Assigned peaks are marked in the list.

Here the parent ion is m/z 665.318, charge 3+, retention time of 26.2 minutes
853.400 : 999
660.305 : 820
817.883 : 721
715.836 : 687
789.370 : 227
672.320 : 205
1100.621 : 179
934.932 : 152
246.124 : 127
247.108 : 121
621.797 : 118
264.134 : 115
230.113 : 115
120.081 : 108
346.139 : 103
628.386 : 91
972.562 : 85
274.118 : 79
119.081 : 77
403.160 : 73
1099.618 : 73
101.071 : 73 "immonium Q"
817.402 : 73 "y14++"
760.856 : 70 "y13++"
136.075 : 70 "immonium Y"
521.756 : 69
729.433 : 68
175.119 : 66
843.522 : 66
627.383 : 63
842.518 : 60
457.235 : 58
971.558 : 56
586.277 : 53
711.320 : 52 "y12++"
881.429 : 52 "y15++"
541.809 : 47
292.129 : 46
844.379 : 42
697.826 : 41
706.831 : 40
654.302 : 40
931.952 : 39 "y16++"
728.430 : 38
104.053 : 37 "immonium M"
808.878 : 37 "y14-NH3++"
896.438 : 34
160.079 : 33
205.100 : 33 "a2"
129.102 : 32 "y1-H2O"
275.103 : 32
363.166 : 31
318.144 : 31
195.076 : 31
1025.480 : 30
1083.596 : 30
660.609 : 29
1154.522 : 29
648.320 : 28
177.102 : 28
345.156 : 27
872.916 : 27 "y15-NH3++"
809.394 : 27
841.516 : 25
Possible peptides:
1. MTQLVVERMDSSSYGYK: 90%
Calculated mass: 1992.9285 Da
Cleavages seen: 5 of 16
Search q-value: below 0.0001
Observed mass: 1992.932 Da
Residues whose order the peaks leave open: V6-K17

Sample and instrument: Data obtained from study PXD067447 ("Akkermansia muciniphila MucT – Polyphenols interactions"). Organism(s): Akkermansia muciniphila ATCC BAA-835. Experimental condition: strain: MucT (ATCC BAA-835); material: cells; medium: basal medium; treatment: vehicle control; time: 21 h. The peptides result from digestion with trypsin. MS instrument: Orbitrap Exploris 480 | fragmentation: HCD.